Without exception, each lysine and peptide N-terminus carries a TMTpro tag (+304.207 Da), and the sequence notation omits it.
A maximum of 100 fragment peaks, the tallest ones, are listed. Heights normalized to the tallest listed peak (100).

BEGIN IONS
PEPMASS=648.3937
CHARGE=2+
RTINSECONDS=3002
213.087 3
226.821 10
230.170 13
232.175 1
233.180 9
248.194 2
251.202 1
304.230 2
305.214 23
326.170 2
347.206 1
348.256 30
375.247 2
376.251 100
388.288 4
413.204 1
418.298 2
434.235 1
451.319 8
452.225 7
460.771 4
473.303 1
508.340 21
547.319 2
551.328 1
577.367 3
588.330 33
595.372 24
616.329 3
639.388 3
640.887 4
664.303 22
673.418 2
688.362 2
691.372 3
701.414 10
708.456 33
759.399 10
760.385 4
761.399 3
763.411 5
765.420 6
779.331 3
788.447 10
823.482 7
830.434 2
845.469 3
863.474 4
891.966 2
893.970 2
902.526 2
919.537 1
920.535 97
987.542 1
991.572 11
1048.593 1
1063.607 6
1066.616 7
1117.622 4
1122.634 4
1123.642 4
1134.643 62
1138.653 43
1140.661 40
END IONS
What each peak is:
| m/z | ion |
|---|---|
| 213.09 | int(PD) |
| 305.21 | tag ion |
| 326.17 | int(PDL) |
| 348.26 | a1 |
| 376.25 | b1 |
| 413.20 | int(PDLS) |
| 451.32 | y1 |
| 460.77 | y6++ |
| 473.30 | b2 |
| 508.34 | y2 |
| 577.37 | y3-H2O |
| 588.33 | b3 |
| 595.37 | y3 |
| 639.39 | precursor-H2O++ |
| 673.42 | a4 |
| 701.41 | b4 |
| 708.46 | y4 |
| 788.45 | b5 |
| 823.48 | y5 |
| 845.47 | b6 |
| 902.53 | y6-H2O |
| 920.54 | y6 |
Interpretation: APDLSGK
Conf.: near certain, 99%
PTMs: only the fixed ones; Precursor mass error: -1.0 ppm; Intensity explained: 57%; Source protein: Branched-chain amino acid ABC transporter, amino acid-binding protein (Bd3385, Q6MHZ9); Residues: 318-324; Protein's organism: Bdellovibrio bacteriovorus; Observed mass: 1294.773 Da; Residues whose order the peaks leave open: none

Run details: In terms of species, the sample is from Bdellovibrio bacteriovorus HD100. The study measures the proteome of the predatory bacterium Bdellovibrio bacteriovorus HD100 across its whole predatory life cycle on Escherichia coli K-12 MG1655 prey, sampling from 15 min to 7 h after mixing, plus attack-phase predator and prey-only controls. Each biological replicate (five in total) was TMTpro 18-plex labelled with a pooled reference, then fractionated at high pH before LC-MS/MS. Recorded for this sample: strain: HD100 and K-12 MG1655; material: cell pellet; genotype: wild type; medium: Ca/HEPES buffer. For digestion, trypsin was used. The experiment used Orbitrap Fusion Lumos as its mass spectrometer.